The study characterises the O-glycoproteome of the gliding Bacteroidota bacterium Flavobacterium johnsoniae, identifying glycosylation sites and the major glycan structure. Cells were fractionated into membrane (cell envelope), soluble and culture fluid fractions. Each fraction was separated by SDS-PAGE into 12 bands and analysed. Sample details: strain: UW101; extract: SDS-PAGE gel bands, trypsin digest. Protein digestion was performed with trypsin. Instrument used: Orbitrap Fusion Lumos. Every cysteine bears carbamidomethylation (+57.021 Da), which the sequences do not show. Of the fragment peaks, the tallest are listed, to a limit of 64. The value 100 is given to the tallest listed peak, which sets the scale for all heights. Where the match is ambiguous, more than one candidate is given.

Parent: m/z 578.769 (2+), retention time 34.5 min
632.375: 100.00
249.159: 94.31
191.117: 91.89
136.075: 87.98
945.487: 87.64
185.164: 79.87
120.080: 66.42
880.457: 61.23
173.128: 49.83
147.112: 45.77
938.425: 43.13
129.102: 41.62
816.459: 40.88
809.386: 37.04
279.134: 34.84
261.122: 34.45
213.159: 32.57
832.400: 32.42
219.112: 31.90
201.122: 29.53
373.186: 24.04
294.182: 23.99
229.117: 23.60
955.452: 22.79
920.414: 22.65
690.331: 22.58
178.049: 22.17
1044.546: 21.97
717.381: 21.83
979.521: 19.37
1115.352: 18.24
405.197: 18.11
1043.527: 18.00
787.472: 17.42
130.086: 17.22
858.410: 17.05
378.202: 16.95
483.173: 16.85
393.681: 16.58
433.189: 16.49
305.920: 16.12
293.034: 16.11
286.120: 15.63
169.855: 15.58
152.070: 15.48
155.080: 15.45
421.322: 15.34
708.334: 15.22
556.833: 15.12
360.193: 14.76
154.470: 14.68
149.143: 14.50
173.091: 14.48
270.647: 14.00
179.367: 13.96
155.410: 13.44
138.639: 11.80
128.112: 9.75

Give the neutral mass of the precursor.
1155.523 Da; that is (m/z − 1.00728) times 2.

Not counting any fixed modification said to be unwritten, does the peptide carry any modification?
No modifications to list.

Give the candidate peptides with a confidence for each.
AFETEPGMFK [near certain]

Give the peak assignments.
147.112 [y_1], 294.182 [y_2], 708.334 [y_6], 809.386 [y_7], 405.197 [y_7++], 938.425 [y_8], 219.112 [b_2], 129.102 [y_1-H2O], 130.086 [y_1-NH3], 690.331 [y_6-H2O], 920.414 [y_8-H2O], 191.117 [a_2], 286.120 [internal PGM], 433.189 [internal PGMF], 120.080 [imm. F]

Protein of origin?
SSS sodium solute transporter superfamily (Fjoh_1112, A5FKW8), residues 528 to 537.

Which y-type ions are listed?
y1, y2, y6, y7 and y8.